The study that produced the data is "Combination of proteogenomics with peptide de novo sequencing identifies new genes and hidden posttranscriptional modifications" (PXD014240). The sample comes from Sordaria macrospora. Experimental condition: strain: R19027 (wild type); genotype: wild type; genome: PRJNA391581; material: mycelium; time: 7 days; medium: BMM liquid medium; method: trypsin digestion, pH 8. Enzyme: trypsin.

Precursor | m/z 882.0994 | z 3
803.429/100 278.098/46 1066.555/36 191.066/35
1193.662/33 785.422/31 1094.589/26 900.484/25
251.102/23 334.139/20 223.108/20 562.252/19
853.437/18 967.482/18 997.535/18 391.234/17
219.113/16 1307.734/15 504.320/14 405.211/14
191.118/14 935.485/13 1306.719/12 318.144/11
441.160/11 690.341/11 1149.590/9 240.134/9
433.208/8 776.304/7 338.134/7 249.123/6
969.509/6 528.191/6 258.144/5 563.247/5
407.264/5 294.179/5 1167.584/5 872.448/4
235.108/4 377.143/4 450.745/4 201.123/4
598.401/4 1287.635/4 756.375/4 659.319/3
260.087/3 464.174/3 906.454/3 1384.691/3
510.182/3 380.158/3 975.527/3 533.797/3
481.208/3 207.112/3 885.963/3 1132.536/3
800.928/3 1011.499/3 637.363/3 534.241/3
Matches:
1. FADVEKLPPPVLSFDNVTFSYSGD - 99%
Mods: none; Monoisotopic mass: 2643.2745 Da; Precursor mass error: +0.7 ppm; Matched intensity: 74%; Cleavages seen: 15 of 23; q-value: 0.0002; From protein: ABC transporter domain-containing protein (SMACR_05099, A0A8S8ZWU8); Species: Sordaria macrospora; Peptide ends: one end was not made by the enzyme
Fragment matches: 191.07 y2, 278.10 y3, 441.16 y4, 528.19 y5, 776.30 y7, 219.11 b2, 334.14 b3, 433.21 b4, 562.25 b5, 690.34 b6, 803.43 b7, 900.48 b8, 450.75 b8(2+), 997.54 b9, 1094.59 b10, 1193.66 b11, 260.09 y3-H2O, 510.18 y5-H2O, 785.42 b7-H2O, 191.12 a2, 405.21 a4, 201.12 LS internal, 207.11 SF-CO internal, 223.11 SY-CO internal, 235.11 SF internal, 240.13 EK-H2O internal, 249.12 TF internal, 251.10 SY internal, 258.14 EK internal, 294.18 PPV internal, 338.13 SYS internal, 377.14 FDN internal, 391.23 PPPV internal, 407.26 PPVL internal, 464.17 SFDN internal, 504.32 PPPVL internal